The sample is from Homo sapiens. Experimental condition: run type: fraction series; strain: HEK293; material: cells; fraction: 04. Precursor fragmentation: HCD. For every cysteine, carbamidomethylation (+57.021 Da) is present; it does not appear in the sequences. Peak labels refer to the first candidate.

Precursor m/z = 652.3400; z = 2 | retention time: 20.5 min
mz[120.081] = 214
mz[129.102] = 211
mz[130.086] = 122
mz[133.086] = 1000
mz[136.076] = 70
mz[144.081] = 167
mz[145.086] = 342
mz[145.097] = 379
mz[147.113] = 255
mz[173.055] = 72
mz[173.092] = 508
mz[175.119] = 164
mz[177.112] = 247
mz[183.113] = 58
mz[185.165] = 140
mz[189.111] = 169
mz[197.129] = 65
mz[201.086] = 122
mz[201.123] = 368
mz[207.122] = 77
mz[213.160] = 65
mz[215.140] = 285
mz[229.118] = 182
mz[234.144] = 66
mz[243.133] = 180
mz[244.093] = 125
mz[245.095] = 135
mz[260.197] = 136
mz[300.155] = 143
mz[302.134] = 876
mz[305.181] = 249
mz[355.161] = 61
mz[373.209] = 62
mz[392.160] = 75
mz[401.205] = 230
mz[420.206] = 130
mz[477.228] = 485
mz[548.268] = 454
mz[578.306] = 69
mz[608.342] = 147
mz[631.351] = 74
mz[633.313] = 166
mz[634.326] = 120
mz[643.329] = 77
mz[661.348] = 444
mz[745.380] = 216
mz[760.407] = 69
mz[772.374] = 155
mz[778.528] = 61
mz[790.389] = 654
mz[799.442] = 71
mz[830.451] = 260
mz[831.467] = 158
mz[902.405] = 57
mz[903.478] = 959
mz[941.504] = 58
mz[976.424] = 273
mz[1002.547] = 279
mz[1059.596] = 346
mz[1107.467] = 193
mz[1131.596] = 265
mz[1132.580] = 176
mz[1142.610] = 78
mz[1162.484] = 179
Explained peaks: 129.102 y1-H2O, 130.086 y1-NH3, 145.097 a2, 147.113 y1, 173.055 GN(+0.98) internal, 173.092 b2, 185.165 VL-CO internal, 201.086 AE internal, 201.123 EV-CO internal, 213.160 VL internal, 215.140 LE-CO internal, 229.118 EV internal, 234.144 y2, 243.133 LE internal, 244.093 AGN(+0.98) internal, 300.155 AEV internal, 302.134 b3, 305.181 y3, 373.209 a4, 401.205 b4, 420.206 y4, 477.228 y5, 548.268 y6, 643.329 b6, 661.348 y7, 772.374 y8-H2O, 790.389 y8, 903.478 y9, 1002.547 y10, 1131.596 y11
Suggested sequence: TAEVLELAGN(+0.98)ASK, 0.99
Modifications: deamidation on N10
Molecular formula: C55H94N14O22
Calculated monoisotopic mass: 1302.6667 Da
Precursor mass error: -1.0 ppm
Intensity explained: 60%
Backbone bonds with an ion: 11 of 12
Neutral mass: 1302.665 Da